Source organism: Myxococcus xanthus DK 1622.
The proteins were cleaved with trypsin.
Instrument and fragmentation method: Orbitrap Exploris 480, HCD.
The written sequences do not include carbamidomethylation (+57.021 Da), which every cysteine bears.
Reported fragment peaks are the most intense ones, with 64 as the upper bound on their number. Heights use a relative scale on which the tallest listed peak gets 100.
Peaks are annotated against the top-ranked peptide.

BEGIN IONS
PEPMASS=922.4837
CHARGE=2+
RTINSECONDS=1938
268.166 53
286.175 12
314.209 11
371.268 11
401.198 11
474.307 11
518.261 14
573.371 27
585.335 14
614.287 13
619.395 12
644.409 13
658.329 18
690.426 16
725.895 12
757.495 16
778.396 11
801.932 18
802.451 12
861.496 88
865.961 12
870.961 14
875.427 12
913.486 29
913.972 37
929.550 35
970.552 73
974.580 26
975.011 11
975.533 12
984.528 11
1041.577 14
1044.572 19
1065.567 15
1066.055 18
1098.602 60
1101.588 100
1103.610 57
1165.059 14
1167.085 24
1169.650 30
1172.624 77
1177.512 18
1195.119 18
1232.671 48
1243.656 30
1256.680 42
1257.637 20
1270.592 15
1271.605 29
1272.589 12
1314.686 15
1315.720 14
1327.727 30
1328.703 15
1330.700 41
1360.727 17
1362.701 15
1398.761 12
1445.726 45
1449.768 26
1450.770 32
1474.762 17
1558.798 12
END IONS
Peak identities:
268.166	b(3)-H2O
286.175	b(3)
314.209	int LSL
474.307	y(4)
644.409	y(6)
757.495	y(7)
865.961	y(18)²⁺
913.486	p-H2O²⁺
913.972	p-NH3²⁺
929.550	y(9)
1044.572	y(10)
1101.588	y(11)
1172.624	y(12)
1243.656	y(13)
1330.700	y(14)
1445.726	y(15)
1558.798	y(16)
Candidate: LTALDSAAGDGDLGLSLVR
Posterior probability: 0.90
Other candidates: none found
Mods: none; Chemical formula: C78H134N22O29; Error: -8.6 ppm; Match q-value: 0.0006; Precursor neutral mass: 1842.953 Da; Order not fixed by the main ion series: T2-A3, G11-D12, G14-L15, S16-R19